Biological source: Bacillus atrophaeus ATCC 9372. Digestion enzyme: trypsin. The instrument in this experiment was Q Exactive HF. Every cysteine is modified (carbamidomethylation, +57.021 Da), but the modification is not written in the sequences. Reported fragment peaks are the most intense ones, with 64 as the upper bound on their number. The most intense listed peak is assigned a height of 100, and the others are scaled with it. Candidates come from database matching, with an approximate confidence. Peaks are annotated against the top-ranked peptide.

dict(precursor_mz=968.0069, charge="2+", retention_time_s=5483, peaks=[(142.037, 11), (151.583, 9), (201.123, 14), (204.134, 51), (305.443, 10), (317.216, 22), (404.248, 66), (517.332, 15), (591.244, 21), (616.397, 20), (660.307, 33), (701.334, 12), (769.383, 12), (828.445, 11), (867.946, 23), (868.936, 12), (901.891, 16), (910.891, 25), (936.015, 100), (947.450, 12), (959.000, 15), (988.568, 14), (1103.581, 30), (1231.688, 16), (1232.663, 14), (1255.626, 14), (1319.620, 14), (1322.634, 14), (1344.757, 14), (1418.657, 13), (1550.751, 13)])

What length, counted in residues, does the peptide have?
18 residues long.

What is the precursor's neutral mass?
By the relation M = (m/z − 1.00728) × 2, M is 1933.999 Da.

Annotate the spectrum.
y2 +GK at 204.134 | y3 +I at 317.216 | y4 +S at 404.248 | y5 +I at 517.332 | y6 +V at 616.397 | y10 at 988.568 | y11 +D at 1103.581 | y12 +K at 1231.688 | y13 +L at 1344.757 | y16^2+ +M[+15.9949]NE at 867.946 | b2 +TV at 201.123 | b5 +M[+15.9949]NE at 591.244 | b8 +LKD at 947.450 | b12 at 1319.620 | b12^2+ at 660.307 | b13 +V at 1418.657 | b13-17^2+ at 701.334 | precursor-18^2+ at 959.000

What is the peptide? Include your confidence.
TVM[+15.9949]NELKDSGLDVISIGK
Assignment confidence: firm

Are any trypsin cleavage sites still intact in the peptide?
Missed cleavage count: 1; located after K7.

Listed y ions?
y2, y3, y4, y5, y6, y10, y11, y12, y13 and y16.